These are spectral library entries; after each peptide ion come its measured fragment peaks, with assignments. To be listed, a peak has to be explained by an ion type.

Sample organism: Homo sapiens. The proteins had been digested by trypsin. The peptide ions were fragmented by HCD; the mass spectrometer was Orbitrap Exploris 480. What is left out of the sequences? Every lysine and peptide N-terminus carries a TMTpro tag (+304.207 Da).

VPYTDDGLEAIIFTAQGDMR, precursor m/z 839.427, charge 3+
120.081|29 "imm(F)",
136.076|7 "imm(Y)",
143.118|6 "GL-CO internal",
158.093|5 "y1-NH3",
171.113|5 "GL internal",
173.092|3 "TA internal",
175.119|15 "y1",
185.129|3 "AI internal",
201.087|4 "EA internal",
217.082|6 "TD internal",
231.113|4 "FT-H2O internal",
243.134|6 "LE internal",
249.124|4 "FT internal",
288.083|6 "DDG internal",
289.133|3 "y2-NH3",
300.156|3 "GLE internal",
305.215|9 "cleaved tag",
306.160|46 "y2",
332.109|3 "TDD internal",
376.288|13 "a1",
389.130|5 "TDDG internal",
404.283|100 "b1",
477.198|3 "PYTD internal",
478.206|3 "y4",
592.225|5 "PYTDD internal",
606.267|4 "y5",
649.246|6 "PYTDDG internal",
664.399|26 "b3",
677.304|9 "y6",
765.445|11 "b4",
778.352|14 "y7",
880.474|5 "b5",
925.419|22 "y8",
995.499|5 "b6",
1038.504|23 "y9",
1052.521|48 "b7",
1151.588|4 "y10",
1222.629|5 "y11",
1365.689|4 "b10"
Reliability: firm, 99%